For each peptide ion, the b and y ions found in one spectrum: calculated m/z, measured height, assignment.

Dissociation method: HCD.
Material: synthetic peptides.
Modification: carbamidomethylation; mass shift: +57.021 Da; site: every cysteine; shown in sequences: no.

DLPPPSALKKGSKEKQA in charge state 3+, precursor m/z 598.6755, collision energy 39
218.114; 163 y2+
229.118; 188 b2+
346.208; 204 y3+
475.251; 60 y4+
502.298; 19 y9++
558.840; 21 y10++
594.359; 270 y11++
603.346; 53 y5+
637.875; 111 y12++
686.401; 798 y13++
734.928; 999 y14++
747.400; 260 y7+
783.454; 190 y15++
875.495; 200 y8+
1003.589; 71 y9+
1116.674; 31 y10+
1274.743; 42 y12+
1371.795; 80 y13+

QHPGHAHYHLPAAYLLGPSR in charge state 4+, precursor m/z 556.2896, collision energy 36
175.119; 180 y1+
180.106; 70 y3++
262.151; 74 y2+
266.125; 115 b2+
359.204; 265 y3+
363.178; 25 b3+
416.225; 999 y4+
529.309; 757 y5+
533.242; 80 b9++
589.784; 103 b10++
642.393; 162 y6+
673.829; 37 b12++
709.347; 134 b13++
790.879; 26 b14++
805.457; 71 y7+
876.494; 32 y8+
1044.584; 27 y10+

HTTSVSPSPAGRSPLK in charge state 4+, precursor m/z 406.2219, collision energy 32
147.113; 272 y1+
239.114; 346 b2+
260.197; 21 y2+
275.836; 34 y8+++
307.151; 91 b6++
337.198; 98 y10+++
340.162; 45 b3+
357.250; 28 y3+
364.724; 21 y7++
399.193; 17 b8++
413.251; 999 y8++
427.194; 410 b4+
444.282; 16 y4+
456.767; 338 y9++
505.293; 208 y10++
526.262; 240 b5+
548.809; 97 y11++
613.294; 54 b6+
657.404; 170 y6+
728.441; 295 y7+
825.494; 502 y8+
912.526; 169 y9+